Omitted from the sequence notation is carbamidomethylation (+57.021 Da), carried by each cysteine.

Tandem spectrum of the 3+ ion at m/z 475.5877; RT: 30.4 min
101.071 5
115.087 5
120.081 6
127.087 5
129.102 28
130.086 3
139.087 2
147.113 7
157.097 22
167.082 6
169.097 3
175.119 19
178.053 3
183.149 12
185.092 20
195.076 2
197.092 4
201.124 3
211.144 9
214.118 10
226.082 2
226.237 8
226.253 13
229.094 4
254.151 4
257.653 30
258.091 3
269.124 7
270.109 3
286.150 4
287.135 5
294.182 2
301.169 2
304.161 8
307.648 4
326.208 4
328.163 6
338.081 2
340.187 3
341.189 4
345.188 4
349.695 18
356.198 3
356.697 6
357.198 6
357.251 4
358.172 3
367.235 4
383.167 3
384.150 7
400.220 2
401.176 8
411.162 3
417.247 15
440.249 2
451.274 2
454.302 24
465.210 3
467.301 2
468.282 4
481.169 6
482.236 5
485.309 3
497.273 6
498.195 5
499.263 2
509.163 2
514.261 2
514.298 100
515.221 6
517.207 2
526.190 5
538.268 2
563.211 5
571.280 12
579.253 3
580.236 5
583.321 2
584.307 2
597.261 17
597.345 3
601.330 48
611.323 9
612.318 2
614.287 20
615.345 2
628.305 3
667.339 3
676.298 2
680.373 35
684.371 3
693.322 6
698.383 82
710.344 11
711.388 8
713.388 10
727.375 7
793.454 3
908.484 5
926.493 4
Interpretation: VNNK[Carbamyl]DLPSPIER
Assignment confidence: probable
Elemental formula: C60H101N19O21 | Monoisotopic mass: 1423.7419 Da | Precursor mass error: -0.5 ppm | Share of listed intensity explained: 65% | Measured neutral mass: 1423.741 Da | Order not shown by the fragments: V1-N2
Peaks accounted for:
int(PS-CO)	157.097
int(PS-H2O)	167.082
y1	175.119
int(LP-CO)	183.149
int(PS)	185.092
b2-NH3	197.092
int(LP)	211.144
b2	214.118
int(NN)	229.094
y4²⁺	257.653
y2-H2O	286.150
y2-NH3	287.135
y5²⁺	301.169
y2	304.161
b5²⁺	307.648
b3	328.163
int(PIE)	340.187
y6²⁺	349.695
y3-NH3	400.220
int(NK[Carbamyl]D)	401.176
y3	417.247
b4-NH3	482.236
y4-NH3	497.273
b4	499.263
int(NK[Carbamyl]DL)	514.261
y4	514.298
int(NNK[Carbamyl]D)	515.221
y5-H2O	583.321
y5-NH3	584.307
b5-NH3	597.261
y5	601.330
b5	614.287
y6-H2O	680.373
y6	698.383
b6-NH3	710.344
b6	727.375
y7-H2O	793.454
y8-H2O	908.484
y8	926.493

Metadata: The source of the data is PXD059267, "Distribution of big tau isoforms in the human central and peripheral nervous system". The sample was sourced from Homo sapiens. The digest was prepared with trypsin. Instrument: Orbitrap Exploris 480; fragmentation: HCD.